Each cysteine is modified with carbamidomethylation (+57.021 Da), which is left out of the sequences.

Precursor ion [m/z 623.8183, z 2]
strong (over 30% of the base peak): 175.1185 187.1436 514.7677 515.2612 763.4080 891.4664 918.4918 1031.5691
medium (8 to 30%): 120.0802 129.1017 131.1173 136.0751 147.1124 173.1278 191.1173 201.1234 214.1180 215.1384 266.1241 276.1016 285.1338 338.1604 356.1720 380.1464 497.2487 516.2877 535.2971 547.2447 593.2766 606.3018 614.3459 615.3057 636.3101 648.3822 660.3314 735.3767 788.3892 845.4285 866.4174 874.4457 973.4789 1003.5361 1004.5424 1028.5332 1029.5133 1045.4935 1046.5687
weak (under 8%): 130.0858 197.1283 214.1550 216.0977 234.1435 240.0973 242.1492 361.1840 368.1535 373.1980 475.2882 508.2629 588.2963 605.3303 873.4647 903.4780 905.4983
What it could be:
1. AFHQDLNFVR (prob. 99%)
Formula: C57H83N17O15 | Theoretical neutral mass: 1245.6255 Da | Matched intensity: 39% | Backbone bonds with an ion: 7 of 9 | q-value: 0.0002 | From protein: Fatty acid desaturase 3 (FADS3, Q9Y5Q0) | Location: 76-85 | Species: Homo sapiens | Neutral mass: 1245.622 Da
Assignments: immonium F 120.0802; y1 175.1185; a2 191.1173; b3-18 338.1604; b3 356.1720; internal NFV 361.1840; y6-18^2 373.1980; y8^2 514.7677; y4 535.2971; y9^2 588.2963; parent-17^2 615.3057; y5 648.3822; y6 763.4080; y7-17 874.4457; y7 891.4664; y8 1028.5332

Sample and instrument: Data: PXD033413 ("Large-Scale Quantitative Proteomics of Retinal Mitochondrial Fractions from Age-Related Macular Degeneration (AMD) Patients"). Species of origin: Homo sapiens. Sample conditions: material: retinal pigment epithelium, organelle-enriched fraction; clinical group: early AMD (Minnesota Grading System stage 2). enzyme=trypsin. Tandem mass spectra were obtained on Orbitrap Fusion Lumos.